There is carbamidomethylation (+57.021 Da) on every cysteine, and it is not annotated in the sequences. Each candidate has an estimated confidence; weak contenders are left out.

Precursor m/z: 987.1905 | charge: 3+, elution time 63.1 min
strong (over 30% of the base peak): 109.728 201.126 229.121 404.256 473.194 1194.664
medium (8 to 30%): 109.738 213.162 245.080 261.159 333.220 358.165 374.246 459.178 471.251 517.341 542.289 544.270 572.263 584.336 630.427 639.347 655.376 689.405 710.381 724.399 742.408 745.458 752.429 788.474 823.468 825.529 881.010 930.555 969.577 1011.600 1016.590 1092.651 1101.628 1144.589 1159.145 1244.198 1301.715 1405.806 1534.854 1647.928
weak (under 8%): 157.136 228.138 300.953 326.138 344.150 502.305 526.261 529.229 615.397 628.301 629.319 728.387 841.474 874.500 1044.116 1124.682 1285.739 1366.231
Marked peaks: y2 +NK at 261.159 | y3 +L at 374.246 | y4 +Q at 502.305 | y5 +L at 615.397 | y7 +PI at 825.529 | y9 +GE at 1011.600 | y10 +L at 1124.682 | y13 +SGH at 1405.806 | y14 +E at 1534.854 | y15 +I at 1647.928 | y16++ +I at 881.010 | y17++ +V at 930.555 | y19++ +NL at 1044.116 | y20++ +D at 1101.628 | y21++ +D at 1159.145 | y22++ +A at 1194.664 | y23++ +V at 1244.198 | y24++ +D at 1301.715 | y25++ +E at 1366.231 | b2 +DI at 229.121 | b3 +E at 358.165 | b4 +D at 473.194 | b5 +V at 572.263 | a2 at 201.126 | a5 at 544.270 | internal LV at 213.162 | internal NL at 228.138 | internal ED at 245.080 | internal EDV-H2O at 326.138 | internal EDV at 344.150
First choice: DIEDVADDNLVIIESGHLGEPILQLNK, confident, 99%
Mods: none
Theoretical neutral mass: 2958.5186 Da
Share of listed intensity explained: 57%
Bonds covered: 19 of 26
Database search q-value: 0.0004
Source protein: Ribonuclease J (rnjB, A0A1D2KR52)
Residues: 287-313
Organism: Brochothrix thermosphacta
Order not fixed by the main ion series: D1-I2, N9-L10, S15-H17, G19-E20, P21-I22, N26-K27

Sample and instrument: Peptides were produced with trypsin as the protease. Precursors were fragmented using HCD; instrument: Q Exactive HF-X.